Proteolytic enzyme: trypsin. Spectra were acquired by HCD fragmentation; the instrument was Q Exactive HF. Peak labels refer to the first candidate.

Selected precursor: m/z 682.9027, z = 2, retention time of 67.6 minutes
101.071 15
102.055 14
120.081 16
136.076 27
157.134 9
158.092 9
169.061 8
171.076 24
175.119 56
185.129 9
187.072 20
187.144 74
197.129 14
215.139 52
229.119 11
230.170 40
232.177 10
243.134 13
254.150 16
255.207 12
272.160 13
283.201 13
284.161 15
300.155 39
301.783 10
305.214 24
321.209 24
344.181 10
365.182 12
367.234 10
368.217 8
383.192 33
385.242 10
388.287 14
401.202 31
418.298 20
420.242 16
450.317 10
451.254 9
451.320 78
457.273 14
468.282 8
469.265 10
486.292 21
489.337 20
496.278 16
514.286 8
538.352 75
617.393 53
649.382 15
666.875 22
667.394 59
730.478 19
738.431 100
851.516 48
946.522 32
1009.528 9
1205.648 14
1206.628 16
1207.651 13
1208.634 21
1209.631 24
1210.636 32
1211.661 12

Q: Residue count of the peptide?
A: The peptide has 10 residues.

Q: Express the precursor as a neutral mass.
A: 1363.791 Da = 2 × (m/z − 1.00728).

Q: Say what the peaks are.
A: 451.320: y1 +K[+304.2071]; 538.352: y2 +S; 667.394: y3 +E; 738.431: y4 +A; 851.516: y5 +I; 215.139: b2 +TL; 344.181: b3 +E; 401.202: b4 +G; 514.286: b5 +L; 649.382: y3-H2O; 197.129: b2-H2O; 383.192: b4-H2O; 496.278: b5-H2O; 187.144: a2; 486.292: a5; 157.134: internal-IA-CO; 169.061: internal-EG-H2O; 185.129: internal-IA; 187.072: internal-EG; 243.134: internal-LE; 300.155: internal-LEG; 102.055: imm. E; 305.214: intact tag

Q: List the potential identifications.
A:
1) TLEGLIAESK[+304.2071]: firm

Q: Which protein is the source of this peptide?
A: Probable NADH dehydrogenase [ubiquinone] 1 alpha subcomplex subunit 5, mitochondrial (At5g52840, Q9FLX7), residues 145 to 154.